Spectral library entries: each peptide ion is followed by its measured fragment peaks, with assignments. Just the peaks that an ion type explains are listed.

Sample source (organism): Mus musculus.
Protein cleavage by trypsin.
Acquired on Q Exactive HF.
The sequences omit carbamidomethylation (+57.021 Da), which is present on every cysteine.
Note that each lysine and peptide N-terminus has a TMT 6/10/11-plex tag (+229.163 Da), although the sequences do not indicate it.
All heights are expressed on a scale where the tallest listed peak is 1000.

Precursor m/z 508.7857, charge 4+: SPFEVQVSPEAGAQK
101.072(205) Imm-Q
102.056(206) Imm-E
120.081(132) Imm-F
157.097(106) internal SP-28
185.092(127) internal SP
199.108(183) internal PE-28
200.140(53) internal VQ-28
227.103(293) internal PE
228.134(102) internal VQ
230.170(396) cleaved tag
244.157(92) y2-17^2
289.207(69) a1
296.124(67) internal SPE-18
298.140(148) internal PEA
314.135(129) internal SPE
317.202(390) b1
376.276(614) y1
487.308(244) y2-17
504.335(367) y2
533.329(131) a3
561.324(388) b3
575.372(112) y3
632.394(303) y4
662.372(215) a4
690.367(1000) b4
703.431(245) y5
761.442(48) a5
789.437(171) b5
832.475(88) y6
917.494(152) b6
929.526(57) y7
1016.563(48) b7
Match confidence: confident, 99%

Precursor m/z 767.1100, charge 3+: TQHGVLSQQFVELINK
101.072(187) Imm-Q
110.072(463) Imm-H
120.081(421) Imm-F
216.098(90) internal SQ
229.119(82) internal VE
230.170(1000) cleaved tag
298.672(232) b3^2
327.182(766) b4^2
376.276(593) y1
376.717(445) b5^2
433.259(212) b6^2
459.277(205) b2
467.770(182) b7-18^2
473.293(76) y2-17
476.776(102) b7^2
490.319(577) y2
531.800(126) b8-18^2
540.805(129) b8^2
596.336(187) b3
603.404(325) y3
604.834(236) b9^2
653.358(272) b4
716.487(178) y4
724.432(144) a5
752.426(354) b5
845.530(190) y5
865.512(237) b6
934.534(120) b7-18
944.599(104) y6
1080.600(79) b8
Match confidence: confident, 99%

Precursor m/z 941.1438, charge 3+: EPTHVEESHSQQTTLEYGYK
110.072(1000) Imm-H
197.104(112) internal SH-28
225.099(207) internal SH
230.171(725) cleaved tag
331.218(303) a1
347.690(304) b4^2
359.213(637) b1
376.276(477) y1
397.224(124) b5^2
461.746(219) b6^2
526.268(251) b7^2
539.341(222) y2
557.315(251) b3
560.779(177) b8-18^2
569.784(184) b8^2
596.362(635) y3
629.309(107) b9-18^2
638.313(100) b9^2
666.379(166) a4
672.824(163) b10-18^2
681.831(175) b10^2
694.374(537) b4
736.854(88) b11-18^2
737.356(96) b11-18^2 isotope
745.861(119) b11^2
759.425(640) y4
793.443(299) b5
870.460(92) y5-18
888.469(353) y5
922.486(234) b6
1001.553(202) y6
1051.528(287) b7
1102.603(188) y7
1120.551(172) b8-18
1138.559(213) b8
1203.650(162) y8
Match confidence: confident, 99%

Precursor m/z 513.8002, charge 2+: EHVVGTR
110.072(328) Imm-H
112.087(99) Imm-R-17
158.093(233) y1-17
175.119(519) y1
209.140(163) internal HV-28
230.170(512) cleaved tag
237.135(194) internal HV
316.162(109) y3-17
331.218(178) a1
333.188(113) y3
359.213(400) b1
432.256(140) y4
468.277(196) a2
496.272(1000) b2
531.325(141) y5
567.346(177) a3
595.341(451) b3
668.385(392) y6
694.410(148) b4
Match confidence: confident, 99%

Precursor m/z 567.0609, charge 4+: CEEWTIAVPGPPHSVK
110.072(398) Imm-H
155.082(631) internal PG
159.092(416) Imm-W
185.129(118) internal IA
187.144(153) internal TI-28
215.139(94) internal TI
225.099(80) internal HS
230.170(394) cleaved tag
235.119(271) internal PH
252.134(132) internal PGP
341.216(173) y4-18^2
349.186(87) internal PGPP
350.222(442) y4^2
362.206(86) a1
376.276(684) y1
389.743(111) y5-18^2
390.201(199) b1
398.748(257) y5^2
447.275(991) y6^2
475.345(399) y2
475.786(257) y7^2
491.249(138) a2
519.244(383) b2
524.312(635) y8^2
544.365(99) y3-18
562.377(1000) y3
620.292(256) a3
648.287(891) b3
699.437(434) y4
796.490(733) y5
834.367(420) b4
917.404(730) b5-18
935.415(564) b5
1119.538(90) b7
Match confidence: confident, 99%

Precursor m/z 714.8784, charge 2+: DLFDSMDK
120.081(184) Imm-F
230.170(1000) cleaved tag
345.197(440) b1
376.276(670) y1
430.287(103) a2
458.282(142) b2
605.351(73) b3
709.377(147) y4
720.379(264) b4
807.410(62) b5
1053.476(63) b7
Match confidence: confident, 99%